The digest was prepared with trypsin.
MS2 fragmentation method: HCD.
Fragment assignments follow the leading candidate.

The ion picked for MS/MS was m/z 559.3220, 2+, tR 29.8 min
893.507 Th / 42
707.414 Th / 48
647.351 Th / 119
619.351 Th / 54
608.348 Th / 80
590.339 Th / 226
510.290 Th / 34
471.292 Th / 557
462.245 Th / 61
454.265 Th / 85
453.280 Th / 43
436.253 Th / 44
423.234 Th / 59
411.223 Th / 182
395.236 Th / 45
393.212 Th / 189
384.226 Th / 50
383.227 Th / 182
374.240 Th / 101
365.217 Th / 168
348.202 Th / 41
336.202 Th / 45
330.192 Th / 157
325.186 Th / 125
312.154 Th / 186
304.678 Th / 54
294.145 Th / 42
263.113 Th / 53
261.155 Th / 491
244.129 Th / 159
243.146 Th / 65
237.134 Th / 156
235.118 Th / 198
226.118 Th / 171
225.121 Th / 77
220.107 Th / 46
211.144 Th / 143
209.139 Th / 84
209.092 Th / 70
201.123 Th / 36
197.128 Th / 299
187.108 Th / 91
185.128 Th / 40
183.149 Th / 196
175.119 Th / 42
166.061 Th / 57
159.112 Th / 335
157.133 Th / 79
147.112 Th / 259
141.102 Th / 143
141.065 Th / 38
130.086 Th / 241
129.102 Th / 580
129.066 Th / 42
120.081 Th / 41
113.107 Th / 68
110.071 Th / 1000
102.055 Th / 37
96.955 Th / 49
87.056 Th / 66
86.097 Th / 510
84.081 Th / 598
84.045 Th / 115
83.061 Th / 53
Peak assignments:
147.112 → y1+
261.155 → y2+
374.240 → y3+
471.292 → y4+
608.348 → y5+
304.678 → y5++
707.414 → y6+
893.507 → y8+
225.121 → b2+
312.154 → b3+
411.223 → b4+
510.290 → b5+
647.351 → b6+
129.102 → y1-H2O+
130.086 → y1-NH3+
243.146 → y2-H2O+
244.129 → y2-NH3+
453.280 → y4-H2O+
454.265 → y4-NH3+
395.236 → y7-NH3++
294.145 → b3-H2O+
393.212 → b4-H2O+
84.045 → a1+
197.128 → a2+
383.227 → a4+
619.351 → a6+
159.112 → int. SV-CO
183.149 → int. PI-CO
187.108 → int. SV
201.123 → int. LS
209.139 → int. VH-CO
211.144 → int. PI
235.118 → int. HP
237.134 → int. VH
325.186 → int. PIN
336.202 → int. VVH
348.202 → int. HPI
423.234 → int. SVVH
462.245 → int. HPIN
84.081 → immonium K-NH3
86.097 → immonium L/I
87.056 → immonium N
110.071 → immonium H
Candidate: (pyro)-QLSVVHPINK 99%
Mods: cyclisation to pyroglutamate on the N-terminus; Formula: C51H84N14O14; Theoretical neutral mass: 1116.6291 Da; Precursor error: +0.3 ppm; Intensity explained: 83%; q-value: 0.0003; Neutral mass: 1116.629 Da; Residues the ladder does not order: Q1-L2